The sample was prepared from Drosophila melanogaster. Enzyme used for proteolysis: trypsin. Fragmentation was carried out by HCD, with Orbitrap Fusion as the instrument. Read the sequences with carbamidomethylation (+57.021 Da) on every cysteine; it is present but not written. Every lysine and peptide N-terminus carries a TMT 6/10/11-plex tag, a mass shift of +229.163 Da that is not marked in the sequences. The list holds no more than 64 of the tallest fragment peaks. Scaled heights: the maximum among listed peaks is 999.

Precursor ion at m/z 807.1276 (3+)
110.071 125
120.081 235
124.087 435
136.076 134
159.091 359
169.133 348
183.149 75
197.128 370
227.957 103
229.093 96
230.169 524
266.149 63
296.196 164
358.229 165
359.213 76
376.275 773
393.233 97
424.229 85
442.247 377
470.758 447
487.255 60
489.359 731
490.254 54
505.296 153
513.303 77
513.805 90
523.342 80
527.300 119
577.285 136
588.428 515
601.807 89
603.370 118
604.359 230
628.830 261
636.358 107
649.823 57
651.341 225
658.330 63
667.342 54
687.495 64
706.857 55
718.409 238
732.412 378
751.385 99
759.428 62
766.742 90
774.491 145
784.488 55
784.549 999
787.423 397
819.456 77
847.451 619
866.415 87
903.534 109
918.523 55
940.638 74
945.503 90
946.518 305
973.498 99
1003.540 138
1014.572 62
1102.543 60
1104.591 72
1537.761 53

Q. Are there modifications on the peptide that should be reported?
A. No, there is none to report.

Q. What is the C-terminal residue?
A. Lysine, symbol K.

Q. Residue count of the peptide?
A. The peptide has 18 residues.

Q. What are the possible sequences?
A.
- QFVNEVGTNNFGVPVVIK (confidence 99%)

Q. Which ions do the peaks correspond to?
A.
784.549,y5
376.275,y1
489.359,y2
847.451,b5
230.169,intact tag
588.428,y3
197.128,VP internal
169.133,VP-CO internal
946.518,b6
718.409,b4
120.081,immonium F
604.359,b3
358.229,b1
296.196,VPV internal
505.296,b2
1003.540,b7
229.093,NN internal
819.456,a5
940.638,y7
1104.591,b8
687.495,y4
918.523,a6

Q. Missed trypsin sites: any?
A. It has none.